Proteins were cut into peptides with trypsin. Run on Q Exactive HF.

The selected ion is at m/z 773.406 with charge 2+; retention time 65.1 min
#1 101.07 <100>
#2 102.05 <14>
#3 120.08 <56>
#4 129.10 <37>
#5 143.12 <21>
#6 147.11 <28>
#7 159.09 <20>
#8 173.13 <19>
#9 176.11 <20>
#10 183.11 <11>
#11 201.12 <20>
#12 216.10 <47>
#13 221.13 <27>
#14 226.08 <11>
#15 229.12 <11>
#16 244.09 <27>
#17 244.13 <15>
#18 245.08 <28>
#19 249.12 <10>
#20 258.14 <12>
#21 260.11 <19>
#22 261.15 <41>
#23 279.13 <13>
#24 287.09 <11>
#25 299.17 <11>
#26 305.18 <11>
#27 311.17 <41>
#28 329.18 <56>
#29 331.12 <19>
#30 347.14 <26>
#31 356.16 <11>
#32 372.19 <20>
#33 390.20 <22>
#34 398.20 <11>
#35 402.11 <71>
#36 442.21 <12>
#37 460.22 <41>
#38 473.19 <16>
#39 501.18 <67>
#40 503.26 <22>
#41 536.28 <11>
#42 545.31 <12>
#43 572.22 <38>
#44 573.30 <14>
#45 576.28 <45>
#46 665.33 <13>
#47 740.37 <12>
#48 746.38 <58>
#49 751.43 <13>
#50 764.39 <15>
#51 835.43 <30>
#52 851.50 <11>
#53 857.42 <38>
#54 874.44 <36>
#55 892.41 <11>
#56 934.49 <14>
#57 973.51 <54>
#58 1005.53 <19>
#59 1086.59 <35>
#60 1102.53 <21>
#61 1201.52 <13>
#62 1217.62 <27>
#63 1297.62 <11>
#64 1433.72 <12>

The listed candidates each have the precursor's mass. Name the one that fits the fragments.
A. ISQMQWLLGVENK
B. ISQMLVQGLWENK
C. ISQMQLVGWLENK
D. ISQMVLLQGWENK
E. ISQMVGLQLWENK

Chosen: B (ISQMLVQGLWENK). Matched b and y ions stand at 8 for A, 13 for B, 9 for C, 10 for D and 9 for E.

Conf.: 0.99
Identified fragments: Imm-Q at 101.07, Imm-E at 102.05, y_1-H2O at 129.10, y_1 at 147.11, Imm-W at 159.09, a_2 at 173.13, b_2-H2O at 183.11, b_2 at 201.12, internal SQ at 216.10, internal EN-H2O at 226.08, internal EN at 244.09, y_2-NH3 at 244.13, internal QM at 260.11, y_2 at 261.15, internal QGL at 299.17, b_3-H2O at 311.17, b_3 at 329.18, internal SQM at 347.14, y_3-H2O at 372.19, y_3 at 390.20, b_4-H2O at 442.21, b_4 at 460.22, a_5 at 545.31, b_5 at 573.30, y_4 at 576.28, y_6 at 746.38, y_7-NH3 at 857.42, y_7 at 874.44, y_8 at 973.51, y_9 at 1086.59, y_10 at 1217.62
Looks chimeric with: EKASLQNEGDELAVAVENFQK, 3+, precursor 773.72. Ions: b_2 at 258.14, y_4 at 536.28, y_5 at 665.33, y_6 at 764.39, y_7 at 835.43, y_9 at 1005.53